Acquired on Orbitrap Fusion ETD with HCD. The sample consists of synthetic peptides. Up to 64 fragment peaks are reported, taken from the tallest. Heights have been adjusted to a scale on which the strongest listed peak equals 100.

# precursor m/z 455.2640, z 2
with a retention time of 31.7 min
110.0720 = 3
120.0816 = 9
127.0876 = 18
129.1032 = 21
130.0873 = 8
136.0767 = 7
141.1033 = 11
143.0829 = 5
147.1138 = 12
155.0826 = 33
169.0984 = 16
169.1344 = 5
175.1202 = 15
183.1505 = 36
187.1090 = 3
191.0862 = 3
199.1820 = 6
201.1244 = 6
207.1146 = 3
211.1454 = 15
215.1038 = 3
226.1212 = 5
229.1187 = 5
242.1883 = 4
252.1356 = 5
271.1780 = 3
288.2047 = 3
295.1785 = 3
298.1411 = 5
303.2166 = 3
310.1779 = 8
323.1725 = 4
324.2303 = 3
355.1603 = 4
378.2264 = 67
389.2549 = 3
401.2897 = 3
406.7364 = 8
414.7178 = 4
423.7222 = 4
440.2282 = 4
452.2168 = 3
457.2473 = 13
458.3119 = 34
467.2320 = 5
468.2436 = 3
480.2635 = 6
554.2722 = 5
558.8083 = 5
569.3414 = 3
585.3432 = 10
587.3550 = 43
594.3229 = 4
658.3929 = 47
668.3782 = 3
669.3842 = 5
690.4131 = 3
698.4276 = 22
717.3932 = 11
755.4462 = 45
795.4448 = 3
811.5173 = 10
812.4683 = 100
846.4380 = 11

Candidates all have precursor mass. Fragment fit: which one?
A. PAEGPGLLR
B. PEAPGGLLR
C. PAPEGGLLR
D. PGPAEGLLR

Choice D, PGPAEGLLR. Matched fragment ions of the b and y series: 10 for A, 8 for B, 8 for C and 14 for D.

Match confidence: confident
Fragment assignments:
175.1202: y1
288.2047: y2
401.2897: y3
458.3119: y4
587.3550: y5
658.3929: y6
755.4462: y7
378.2264: y7(2+)
812.4683: y8
406.7364: y8(2+)
155.0826: b2
252.1356: b3
323.1725: b4
452.2168: b5
271.1780: y2-NH3
569.3414: y5-H2O
795.4448: y8-NH3
717.3932: b8-H2O
127.0876: a2
295.1785: a4
141.1033: internal PA-CO
169.0984: internal PA
226.1212: internal GPA
298.1411: internal PAE
355.1603: internal GPAE
468.2436: internal PAEGL